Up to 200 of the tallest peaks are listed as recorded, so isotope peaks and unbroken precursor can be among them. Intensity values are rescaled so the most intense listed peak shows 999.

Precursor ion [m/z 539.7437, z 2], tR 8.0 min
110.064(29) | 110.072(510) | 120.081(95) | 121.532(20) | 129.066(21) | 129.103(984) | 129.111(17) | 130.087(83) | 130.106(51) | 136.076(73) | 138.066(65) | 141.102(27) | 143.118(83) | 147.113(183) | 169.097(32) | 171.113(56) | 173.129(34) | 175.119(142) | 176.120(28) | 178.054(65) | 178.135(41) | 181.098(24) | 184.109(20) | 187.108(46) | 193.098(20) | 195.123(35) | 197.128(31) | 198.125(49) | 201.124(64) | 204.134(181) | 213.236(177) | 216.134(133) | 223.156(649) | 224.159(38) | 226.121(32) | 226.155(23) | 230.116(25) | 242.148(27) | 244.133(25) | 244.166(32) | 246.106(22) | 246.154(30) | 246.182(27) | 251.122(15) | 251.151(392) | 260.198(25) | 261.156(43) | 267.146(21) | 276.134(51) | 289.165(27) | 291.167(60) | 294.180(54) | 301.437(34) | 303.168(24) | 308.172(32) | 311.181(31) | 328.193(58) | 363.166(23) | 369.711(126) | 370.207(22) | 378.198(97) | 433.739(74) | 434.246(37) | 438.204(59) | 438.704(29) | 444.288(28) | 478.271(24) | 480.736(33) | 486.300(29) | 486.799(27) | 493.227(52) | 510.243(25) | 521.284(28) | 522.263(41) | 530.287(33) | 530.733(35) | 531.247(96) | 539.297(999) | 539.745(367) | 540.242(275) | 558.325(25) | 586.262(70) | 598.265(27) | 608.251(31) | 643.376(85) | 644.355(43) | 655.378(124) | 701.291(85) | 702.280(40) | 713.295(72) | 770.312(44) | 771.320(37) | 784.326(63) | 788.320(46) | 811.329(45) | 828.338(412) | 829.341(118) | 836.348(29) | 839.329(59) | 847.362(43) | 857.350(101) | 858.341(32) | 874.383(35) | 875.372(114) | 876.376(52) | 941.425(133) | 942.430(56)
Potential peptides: no confident match
Neutral mass: 1077.473 Da

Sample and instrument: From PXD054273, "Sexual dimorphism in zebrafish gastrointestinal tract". Derived from Danio rerio. GI tract homogenized in 1% SDS with sonication; proteins run ~2 cm into 12% SDS-PAGE, in-gel reduction, alkylation and trypsin digestion; peptides extracted with formic acid/acetonitrile; label-free LC-MS/MS on Q Exactive HF. Recorded for this sample: material: gastrointestinal tract. Proteins were proteolysed with trypsin. The instrument in this experiment was Q Exactive HF; ions were fragmented by HCD.